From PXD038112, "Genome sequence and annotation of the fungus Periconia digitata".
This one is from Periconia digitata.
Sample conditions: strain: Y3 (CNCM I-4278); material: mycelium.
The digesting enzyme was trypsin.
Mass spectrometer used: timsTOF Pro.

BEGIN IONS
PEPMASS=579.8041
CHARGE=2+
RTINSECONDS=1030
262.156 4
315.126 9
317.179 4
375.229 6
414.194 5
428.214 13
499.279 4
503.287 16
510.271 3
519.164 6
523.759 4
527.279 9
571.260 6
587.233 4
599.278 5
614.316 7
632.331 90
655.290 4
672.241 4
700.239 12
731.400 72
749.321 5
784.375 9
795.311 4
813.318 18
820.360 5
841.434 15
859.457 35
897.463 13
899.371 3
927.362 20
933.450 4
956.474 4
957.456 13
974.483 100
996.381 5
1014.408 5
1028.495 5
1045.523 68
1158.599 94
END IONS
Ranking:
#1 IADQVEQLSR | very high, 99%
Modified residues: none
Molecular formula: C48H83N15O18
Theoretical neutral mass: 1157.6041 Da
Error: -9.0 ppm
Intensity explained: 80%
Protein match: DASH complex subunit SPC34 (PDIGIT_LOCUS7694, A0A9W4UGU2)
Location: 184-193
Residues the ladder does not order: S9-R10
Peak annotations:
974.483 y8
1158.599 p
632.331 y5
731.400 y6
1045.523 y9
859.457 y7
503.287 y4
428.214 b4
897.463 b8
957.456 y8-NH3
527.279 b5
315.126 internal-ADQ
784.375 b7
614.316 y5-H2O
375.229 y3
414.194 internal-ADQV
1028.495 y9-NH3
956.474 y8-H2O